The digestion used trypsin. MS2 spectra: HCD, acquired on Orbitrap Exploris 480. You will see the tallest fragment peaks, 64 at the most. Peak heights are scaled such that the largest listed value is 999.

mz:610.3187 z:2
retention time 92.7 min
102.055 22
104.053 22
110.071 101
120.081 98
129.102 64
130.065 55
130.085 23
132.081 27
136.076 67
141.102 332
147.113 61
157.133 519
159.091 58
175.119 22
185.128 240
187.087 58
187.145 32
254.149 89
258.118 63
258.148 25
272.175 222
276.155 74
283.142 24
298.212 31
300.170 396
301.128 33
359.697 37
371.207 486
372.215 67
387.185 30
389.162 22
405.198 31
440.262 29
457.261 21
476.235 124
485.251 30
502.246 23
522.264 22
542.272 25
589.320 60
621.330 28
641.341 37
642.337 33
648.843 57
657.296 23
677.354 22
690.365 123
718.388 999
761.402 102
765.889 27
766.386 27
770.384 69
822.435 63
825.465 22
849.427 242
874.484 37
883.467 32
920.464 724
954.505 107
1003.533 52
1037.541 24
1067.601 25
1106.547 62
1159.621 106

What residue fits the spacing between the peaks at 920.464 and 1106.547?
The gap amounts to 186.083; the matching residue is tryptophan (W) at residue mass 186.079.

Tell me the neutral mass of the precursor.
It comes to 1218.623 Da, via (m/z − 1.00728) × 2.

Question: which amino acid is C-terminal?
Tyrosine, Y.

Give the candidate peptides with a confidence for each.
IWAMPVSRPY (99%)

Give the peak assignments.
- 104.053: imm(M)
- 136.076: imm(Y)
- 159.091: imm(W)
- 272.175: a2
- 300.170: b2
- 359.697: y6²⁺
- 371.207: b3
- 389.162: internal WAM
- 440.262: internal PVSR
- 502.246: b4
- 522.264: y4
- 621.330: y5
- 718.388: y6
- 849.427: y7
- 920.464: y8
- 1106.547: y9

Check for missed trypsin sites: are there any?
No missed sites.

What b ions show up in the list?
b2, b3 and b4.

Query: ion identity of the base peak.
The ion y6 accounts for m/z 718.388: the last 6 residues (PVSRPY), charge 1+.

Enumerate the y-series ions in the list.
y4, y5, y6, y7, y8 and y9.